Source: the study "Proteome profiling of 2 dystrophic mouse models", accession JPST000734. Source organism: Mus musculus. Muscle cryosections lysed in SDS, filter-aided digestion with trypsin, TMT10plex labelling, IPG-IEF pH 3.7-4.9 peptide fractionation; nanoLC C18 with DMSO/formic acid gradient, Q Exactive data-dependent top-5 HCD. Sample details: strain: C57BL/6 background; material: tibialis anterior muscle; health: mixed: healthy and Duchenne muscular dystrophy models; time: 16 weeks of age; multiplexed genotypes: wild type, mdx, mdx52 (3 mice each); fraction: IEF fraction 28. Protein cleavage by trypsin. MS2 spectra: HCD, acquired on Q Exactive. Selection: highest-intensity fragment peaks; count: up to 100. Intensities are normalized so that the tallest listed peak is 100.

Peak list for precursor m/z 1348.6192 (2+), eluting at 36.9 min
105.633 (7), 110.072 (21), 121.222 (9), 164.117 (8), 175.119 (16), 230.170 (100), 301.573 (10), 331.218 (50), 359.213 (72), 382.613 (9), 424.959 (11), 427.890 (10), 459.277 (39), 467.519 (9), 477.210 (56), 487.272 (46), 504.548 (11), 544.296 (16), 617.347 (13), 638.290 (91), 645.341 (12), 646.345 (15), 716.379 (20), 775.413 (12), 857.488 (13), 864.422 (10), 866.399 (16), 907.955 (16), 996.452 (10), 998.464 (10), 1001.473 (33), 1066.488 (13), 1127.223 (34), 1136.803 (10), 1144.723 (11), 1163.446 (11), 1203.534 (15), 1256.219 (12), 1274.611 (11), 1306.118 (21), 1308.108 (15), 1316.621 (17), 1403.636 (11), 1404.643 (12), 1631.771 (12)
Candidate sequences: {"[TMT6plex]-EQGTASM[Oxidation]DVELSHAEVEGSW[Dioxidation]TR": "good"}
Modifications: a TMT 6/10/11-plex tag on the N-terminus, oxidation on M7 and dioxidation on W20 | Molecular formula: C108[13C]4H175N30[15N]O44S | Calculated monoisotopic mass: 2695.2234 Da | Precursor error: +0.1 ppm | Bonds covered: 11 of 21 | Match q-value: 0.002 | Neutral mass: 2695.224 Da | Order taken from the database: S6-D8, V9-S12, A14-E15, V16-E17, G18-T21
Annotation:
cleaved tag: 230.17
y5: 638.29
b1: 359.21
y3-NH3: 477.21
a1: 331.22
b2: 487.27
a2: 459.28
b8-CH4SO: 1001.47
Imm-H: 110.07
b5: 716.38
precursor-CH4SO^2: 1316.62
b3: 544.30
y7: 866.40
y1: 175.12
y10: 1203.53
y9: 1066.49
a4: 617.35
b4: 645.34
y14: 1631.77